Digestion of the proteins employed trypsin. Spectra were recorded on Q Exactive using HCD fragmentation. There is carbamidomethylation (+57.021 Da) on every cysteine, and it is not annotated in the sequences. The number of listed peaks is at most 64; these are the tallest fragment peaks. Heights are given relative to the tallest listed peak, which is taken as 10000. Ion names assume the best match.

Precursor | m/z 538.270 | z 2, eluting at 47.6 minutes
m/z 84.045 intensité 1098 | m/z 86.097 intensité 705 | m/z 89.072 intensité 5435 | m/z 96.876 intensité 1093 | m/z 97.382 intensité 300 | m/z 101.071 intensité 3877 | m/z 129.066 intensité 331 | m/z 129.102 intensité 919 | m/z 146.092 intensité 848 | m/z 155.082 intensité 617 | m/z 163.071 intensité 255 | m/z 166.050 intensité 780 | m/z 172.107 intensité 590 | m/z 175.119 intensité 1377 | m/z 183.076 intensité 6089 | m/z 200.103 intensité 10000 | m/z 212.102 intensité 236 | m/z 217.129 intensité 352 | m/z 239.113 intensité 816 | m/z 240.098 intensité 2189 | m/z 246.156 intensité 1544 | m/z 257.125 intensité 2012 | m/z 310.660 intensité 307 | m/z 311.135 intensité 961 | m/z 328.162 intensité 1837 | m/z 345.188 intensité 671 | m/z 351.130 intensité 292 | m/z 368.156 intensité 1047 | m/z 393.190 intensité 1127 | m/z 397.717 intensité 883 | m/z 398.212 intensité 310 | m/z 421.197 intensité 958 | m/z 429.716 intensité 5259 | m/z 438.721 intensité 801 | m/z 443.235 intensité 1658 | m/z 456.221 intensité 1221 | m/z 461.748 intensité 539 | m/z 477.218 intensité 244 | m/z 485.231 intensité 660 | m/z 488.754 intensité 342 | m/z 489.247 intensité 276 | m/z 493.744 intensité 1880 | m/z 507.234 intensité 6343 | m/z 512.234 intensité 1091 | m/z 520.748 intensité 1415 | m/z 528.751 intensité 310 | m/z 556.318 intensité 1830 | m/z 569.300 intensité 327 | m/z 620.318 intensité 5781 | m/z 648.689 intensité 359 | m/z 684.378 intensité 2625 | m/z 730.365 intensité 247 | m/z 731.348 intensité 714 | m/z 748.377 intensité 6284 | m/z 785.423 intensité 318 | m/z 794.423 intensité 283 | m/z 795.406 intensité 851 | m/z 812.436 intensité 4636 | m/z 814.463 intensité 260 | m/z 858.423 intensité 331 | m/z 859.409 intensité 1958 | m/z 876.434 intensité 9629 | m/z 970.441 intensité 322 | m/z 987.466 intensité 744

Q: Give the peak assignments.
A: 175.119 [y1], 246.156 [y2], 393.190 [y3], 507.234 [y4], 620.318 [y5], 310.660 [y5++], 748.377 [y6], 876.434 [y7], 438.721 [y7++], 200.103 [b2], 328.162 [b3], 456.221 [b4], 569.300 [b5], 443.235 [y4-CH4SO], 556.318 [y5-CH4SO], 684.378 [y6-CH4SO], 731.348 [y6-NH3], 812.436 [y7-CH4SO], 859.409 [y7-NH3], 987.466 [y8-NH3], 183.076 [b2-NH3], 311.135 [b3-NH3], 172.107 [a2], 257.125 [internal QQ], 84.045 [Q-NH3 immonium], 86.097 [L/I immonium], 101.071 [Q immonium]

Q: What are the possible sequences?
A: AQQQLNM(+15.99)AR, very high